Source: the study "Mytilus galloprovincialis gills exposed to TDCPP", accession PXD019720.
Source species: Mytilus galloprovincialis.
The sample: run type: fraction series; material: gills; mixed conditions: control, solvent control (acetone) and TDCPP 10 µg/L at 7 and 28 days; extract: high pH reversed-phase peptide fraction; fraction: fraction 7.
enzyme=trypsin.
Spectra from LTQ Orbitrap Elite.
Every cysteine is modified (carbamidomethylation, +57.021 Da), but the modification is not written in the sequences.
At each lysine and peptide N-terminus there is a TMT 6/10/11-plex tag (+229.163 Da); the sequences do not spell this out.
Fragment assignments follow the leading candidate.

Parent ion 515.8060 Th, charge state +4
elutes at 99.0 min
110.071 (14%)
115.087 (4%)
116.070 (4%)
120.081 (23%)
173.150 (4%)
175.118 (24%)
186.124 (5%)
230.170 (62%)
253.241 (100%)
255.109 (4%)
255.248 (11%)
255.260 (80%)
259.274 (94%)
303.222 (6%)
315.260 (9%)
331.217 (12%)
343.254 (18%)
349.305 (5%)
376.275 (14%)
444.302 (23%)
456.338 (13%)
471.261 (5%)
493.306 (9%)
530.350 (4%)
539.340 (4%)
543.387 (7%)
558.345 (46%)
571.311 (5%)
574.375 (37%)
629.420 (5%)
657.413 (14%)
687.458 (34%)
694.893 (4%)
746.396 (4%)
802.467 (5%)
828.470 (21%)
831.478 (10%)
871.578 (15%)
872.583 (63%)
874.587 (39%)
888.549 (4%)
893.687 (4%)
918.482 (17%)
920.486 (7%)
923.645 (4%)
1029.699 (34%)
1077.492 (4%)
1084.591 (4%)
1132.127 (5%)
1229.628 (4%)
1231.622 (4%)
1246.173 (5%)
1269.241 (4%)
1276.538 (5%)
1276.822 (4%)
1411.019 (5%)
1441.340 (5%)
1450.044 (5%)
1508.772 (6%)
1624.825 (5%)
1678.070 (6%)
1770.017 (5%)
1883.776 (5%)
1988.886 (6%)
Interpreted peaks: 175.118 y1, 888.549 y5, 493.306 y6++, 331.217 b1, 444.302 b2, 558.345 b3, 657.413 b4, 303.222 a1, 530.350 a3, 629.420 a4, 120.081 immonium F, 230.170 intact tag
First choice: TINVFRDPNEIKR - 99%
Mods: only the fixed ones
Precursor error: +0.2 ppm
Explained intensity: 23%
Protein match: Dynein intermediate chain 2, axonemal (MGAL_10B003073, A0A8B6HJV7)
Organism: Mytilus galloprovincialis
Precursor neutral mass: 2059.195 Da
Order not fixed by the main ion series: F5-D7, N9-K12